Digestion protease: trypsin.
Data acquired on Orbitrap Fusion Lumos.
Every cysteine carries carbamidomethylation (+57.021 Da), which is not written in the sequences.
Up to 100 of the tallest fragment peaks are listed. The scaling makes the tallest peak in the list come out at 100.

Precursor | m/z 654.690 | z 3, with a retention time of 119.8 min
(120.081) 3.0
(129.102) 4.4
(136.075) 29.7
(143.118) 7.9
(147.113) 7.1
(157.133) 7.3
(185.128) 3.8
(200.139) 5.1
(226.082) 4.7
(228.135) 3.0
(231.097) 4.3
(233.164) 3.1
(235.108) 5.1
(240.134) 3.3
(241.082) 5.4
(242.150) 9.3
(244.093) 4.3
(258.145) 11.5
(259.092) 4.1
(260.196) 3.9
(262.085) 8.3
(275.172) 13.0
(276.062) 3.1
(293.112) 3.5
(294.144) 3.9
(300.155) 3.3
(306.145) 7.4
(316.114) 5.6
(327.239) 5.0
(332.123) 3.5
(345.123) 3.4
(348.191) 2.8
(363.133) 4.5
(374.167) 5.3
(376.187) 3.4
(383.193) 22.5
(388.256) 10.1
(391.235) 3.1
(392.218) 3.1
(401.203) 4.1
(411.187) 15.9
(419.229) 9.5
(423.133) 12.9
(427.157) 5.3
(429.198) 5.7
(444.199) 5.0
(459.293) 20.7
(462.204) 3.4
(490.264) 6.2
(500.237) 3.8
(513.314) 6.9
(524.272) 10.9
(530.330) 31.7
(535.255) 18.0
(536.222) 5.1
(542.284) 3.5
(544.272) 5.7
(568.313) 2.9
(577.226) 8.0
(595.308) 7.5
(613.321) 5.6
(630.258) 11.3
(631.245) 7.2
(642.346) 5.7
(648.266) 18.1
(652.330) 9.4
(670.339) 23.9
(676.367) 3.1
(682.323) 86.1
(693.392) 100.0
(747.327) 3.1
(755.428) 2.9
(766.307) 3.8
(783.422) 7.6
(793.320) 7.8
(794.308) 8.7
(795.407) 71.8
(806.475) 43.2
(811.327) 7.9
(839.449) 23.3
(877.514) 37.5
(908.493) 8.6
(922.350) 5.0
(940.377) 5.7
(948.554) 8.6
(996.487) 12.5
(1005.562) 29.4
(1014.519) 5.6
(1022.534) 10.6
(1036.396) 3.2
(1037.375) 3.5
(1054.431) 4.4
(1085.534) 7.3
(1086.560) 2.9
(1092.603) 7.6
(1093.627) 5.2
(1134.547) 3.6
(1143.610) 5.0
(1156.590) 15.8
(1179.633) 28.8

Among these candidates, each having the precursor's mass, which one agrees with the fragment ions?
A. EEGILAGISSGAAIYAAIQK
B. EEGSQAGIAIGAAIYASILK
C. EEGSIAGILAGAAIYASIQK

Answer: A
Tally of matched b and y ions: 21 for A, 4 for B and 6 for C.

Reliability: firm
Ion assignments: {"129.102": "y1-H2O", "136.075": "Y immonium", "147.113": "y1", "157.133": "int LA-CO", "185.128": "int LA", "231.097": "a2", "235.108": "int YA", "241.082": "b2-H2O", "242.150": "int IQ", "258.145": "y2-NH3", "259.092": "b2", "275.172": "y2", "300.155": "int EGI", "306.145": "int YAA", "316.114": "b3", "348.191": "int AIY", "388.256": "y3", "401.203": "a4", "411.187": "b4-H2O", "419.229": "int AAIY", "429.198": "b4", "459.293": "y4", "524.272": "b5-H2O", "530.330": "y5", "542.284": "b5", "595.308": "b6-H2O", "613.321": "b6", "642.346": "a7", "652.330": "b7-H2O", "670.339": "b7", "676.367": "y6-NH3", "693.392": "y6", "755.428": "a8", "783.422": "b8", "806.475": "y7", "877.514": "y8", "908.493": "y19-NH3^2+", "948.554": "y9", "1005.562": "y10", "1014.519": "b11", "1092.603": "y11", "1156.590": "b13", "1179.633": "y12"}
Apparently also in the isolation window: M(+15.99)NTVDAYENLLFDCLK, charge 3, m/z 654.64; its peaks: y2 260.196, b2 262.085, b3 363.133, b4 462.204, y4 535.255, b5 577.226, b6 648.266, y5 682.323, y6 795.407, b7 811.327, b8 940.377, y8 1022.534